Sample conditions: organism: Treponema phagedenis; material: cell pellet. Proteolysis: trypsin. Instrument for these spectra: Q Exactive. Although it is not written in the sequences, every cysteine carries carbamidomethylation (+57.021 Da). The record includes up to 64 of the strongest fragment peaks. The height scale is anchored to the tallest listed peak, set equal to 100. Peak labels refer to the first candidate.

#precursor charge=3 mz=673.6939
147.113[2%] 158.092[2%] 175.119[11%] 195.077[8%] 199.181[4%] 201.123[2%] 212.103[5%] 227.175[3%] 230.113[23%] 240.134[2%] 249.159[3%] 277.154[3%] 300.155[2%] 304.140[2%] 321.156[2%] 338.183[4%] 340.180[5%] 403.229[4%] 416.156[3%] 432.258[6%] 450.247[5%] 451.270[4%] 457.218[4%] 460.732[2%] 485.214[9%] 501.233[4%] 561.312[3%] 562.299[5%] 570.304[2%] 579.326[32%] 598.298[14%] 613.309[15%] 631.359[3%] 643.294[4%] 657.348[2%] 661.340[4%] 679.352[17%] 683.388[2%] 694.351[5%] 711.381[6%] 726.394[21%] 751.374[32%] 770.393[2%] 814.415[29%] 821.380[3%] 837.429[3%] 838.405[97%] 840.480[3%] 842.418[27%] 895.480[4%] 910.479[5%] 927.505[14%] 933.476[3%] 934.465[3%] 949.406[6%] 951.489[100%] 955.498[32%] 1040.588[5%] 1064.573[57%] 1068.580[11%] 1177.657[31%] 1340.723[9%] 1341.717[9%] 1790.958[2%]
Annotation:
y1 +R: 175.119
y2 +Y: 338.183
y3 +L: 451.270
y4 +Q: 579.326
y5 +D: 694.351
y6 +G: 751.374
y7 +S: 838.405
y8 +L: 951.489
y9 +I: 1064.573
y10 +L: 1177.657
y11 +Y: 1340.723
y15^2+: 895.480
b2 +TQ: 230.113
b6: 679.352
b6^2+: 340.180
b7 +Y: 842.418
b8 +L: 955.498
b9 +I: 1068.580
y1-NH3: 158.092
y2-NH3: 321.156
y4-H2O: 561.312
y4-NH3: 562.299
y7-NH3: 821.380
y8-H2O: 933.476
y8-NH3: 934.465
b2-H2O: 212.103
b6-H2O: 661.340
a7: 814.415
a8: 927.505
a9: 1040.588
internal LI-CO: 199.181
internal LS: 201.123
internal LI: 227.175
internal YL-CO: 249.159
internal YL: 277.154
internal KPSH: 450.247
internal PSHY: 485.214
internal PSHYL: 598.298
internal PSHYLI: 711.381
y11 isotope: 1341.717
Proposed sequence: TQKPSHYLILSGDQLYR
Match probability: 99%
Mods: none; Elemental formula: C91H143N25O27; Theoretical neutral mass: 2018.0585 Da; Mass error: +0.7 ppm; Share of listed intensity explained: 85%; Cleavages seen: 12 of 16; Observed mass: 2018.060 Da; Order taken from the database: T1-Q2, K3-H6